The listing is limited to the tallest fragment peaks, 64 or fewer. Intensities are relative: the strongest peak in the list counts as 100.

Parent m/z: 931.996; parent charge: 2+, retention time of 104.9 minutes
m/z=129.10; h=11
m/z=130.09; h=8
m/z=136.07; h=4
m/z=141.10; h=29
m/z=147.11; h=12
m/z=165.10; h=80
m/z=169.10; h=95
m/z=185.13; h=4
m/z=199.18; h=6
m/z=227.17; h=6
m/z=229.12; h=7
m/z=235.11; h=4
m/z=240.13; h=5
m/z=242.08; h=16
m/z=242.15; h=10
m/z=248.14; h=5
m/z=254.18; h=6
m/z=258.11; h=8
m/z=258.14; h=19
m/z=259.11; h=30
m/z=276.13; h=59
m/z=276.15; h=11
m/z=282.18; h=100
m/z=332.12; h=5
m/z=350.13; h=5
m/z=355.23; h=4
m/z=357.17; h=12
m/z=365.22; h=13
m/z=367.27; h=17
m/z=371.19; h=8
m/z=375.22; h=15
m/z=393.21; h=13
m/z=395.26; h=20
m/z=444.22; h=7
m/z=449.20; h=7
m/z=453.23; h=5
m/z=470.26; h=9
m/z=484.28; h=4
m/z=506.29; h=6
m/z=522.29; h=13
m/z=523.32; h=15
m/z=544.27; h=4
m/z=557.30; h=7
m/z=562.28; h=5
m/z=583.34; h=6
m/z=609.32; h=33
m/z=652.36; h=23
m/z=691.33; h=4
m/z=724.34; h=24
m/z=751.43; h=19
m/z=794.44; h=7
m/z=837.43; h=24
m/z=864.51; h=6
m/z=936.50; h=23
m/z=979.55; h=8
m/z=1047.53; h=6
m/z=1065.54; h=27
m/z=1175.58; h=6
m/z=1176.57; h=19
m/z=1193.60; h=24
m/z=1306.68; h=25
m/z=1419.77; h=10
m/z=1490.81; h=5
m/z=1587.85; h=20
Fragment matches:
- y1+ +K, 147.11
- y2+ +E, 276.15
- y3+ +V, 375.22
- y4+ +F, 522.29
- y5+ +S, 609.32
- y6+ +D, 724.34
- y7+ +I, 837.43
- y8+ +V, 936.50
- y9+ +E, 1065.54
- y10+ +Q, 1193.60
- y11+ +L, 1306.68
- y12+ +L, 1419.77
- y13+ +A, 1490.81
- y14++ +P, 794.44
- b2+ +FQ, 276.13
- b4+ +PA, 444.22
- b5+ +L, 557.30
- y1-H2O+, 129.10
- y1-NH3+, 130.09
- y2-H2O+, 258.14
- y9-H2O+, 1047.53
- y10-H2O+, 1175.58
- y10-NH3+, 1176.57
- b2-NH3+, 259.11
- a2+, 248.14
- int PA-CO, 141.10
- int PA, 169.10
- int AL, 185.13
- int LL-CO, 199.18
- int LL, 227.17
- int EV, 229.12
- int SF, 235.11
- int LQ, 242.15
- int QE, 258.11
- int PAL, 282.18
- int DSF-H2O, 332.12
- int DSF, 350.13
- int LLQ, 355.23
- int QEV, 357.17
- int LQE, 371.19
- int PALL, 395.26
- int DSFV, 449.20
- int LQEV, 470.26
- int PALLQ, 523.32
- int PALLQE, 652.36
Top candidate: FQPALLQEVIDSFVEK
Estimated probability: 99%
PTMs: none; Molecular formula: C87H135N19O26; Share of listed intensity explained: 77%; Bond coverage: 14 of 15; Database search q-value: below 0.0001; Protein's organism: Nitrospira moscoviensis; Precursor neutral mass: 1861.977 Da

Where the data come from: Sample species: Nitrospira moscoviensis. The proteins had been digested by trypsin. Tandem mass spectra were obtained on Q Exactive.